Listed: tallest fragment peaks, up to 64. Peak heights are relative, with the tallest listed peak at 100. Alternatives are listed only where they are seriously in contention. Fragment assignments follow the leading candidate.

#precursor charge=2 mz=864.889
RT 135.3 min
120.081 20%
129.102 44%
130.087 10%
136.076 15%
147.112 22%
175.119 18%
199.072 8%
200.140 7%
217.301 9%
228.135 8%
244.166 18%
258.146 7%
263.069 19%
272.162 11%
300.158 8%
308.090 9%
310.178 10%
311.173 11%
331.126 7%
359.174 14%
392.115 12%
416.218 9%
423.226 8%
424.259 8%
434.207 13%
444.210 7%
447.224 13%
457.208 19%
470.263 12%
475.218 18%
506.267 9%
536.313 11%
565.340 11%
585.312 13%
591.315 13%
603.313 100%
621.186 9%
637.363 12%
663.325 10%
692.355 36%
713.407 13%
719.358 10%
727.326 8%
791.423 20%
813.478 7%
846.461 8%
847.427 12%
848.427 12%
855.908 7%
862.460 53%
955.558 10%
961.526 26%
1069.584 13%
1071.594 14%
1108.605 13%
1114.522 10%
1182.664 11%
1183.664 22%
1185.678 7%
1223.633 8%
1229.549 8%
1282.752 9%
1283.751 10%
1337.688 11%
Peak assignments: 147.11 y1 +K | 591.32 y6 | 692.36 y7 +T | 791.42 y8 +V | 862.46 y9 +A | 961.53 y10 +V | 1108.61 y11 +F | 1223.63 y12 +D | 1337.69 y13 +N | 263.07 b2 +M(ox)D | 392.12 b3 +E | 621.19 b5 +ND | 129.10 y1-H2O | 130.09 y1-NH3 | 200.14 y2-H2O | 272.16 y3-NH3 | 423.23 y9-NH3++ | 603.31 y12-H2O++ | 199.07 b2-CH4SO | 120.08 Imm-F
Possible sequences:
- M(ox)DENDFVAVTSTNAAK 99%
Modified residues: oxidation on M1
Theoretical neutral mass: 1727.7672 Da
Bond coverage: 10 of 15
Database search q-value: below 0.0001
Observed mass: 1727.763 Da

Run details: The biological source of the sample is Danio rerio. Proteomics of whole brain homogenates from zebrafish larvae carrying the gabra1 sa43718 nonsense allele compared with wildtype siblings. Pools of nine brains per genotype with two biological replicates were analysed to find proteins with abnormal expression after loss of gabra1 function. Sample conditions: material: whole brain homogenate. Proteins were proteolysed with trypsin. For these measurements the instrument was Q Exactive.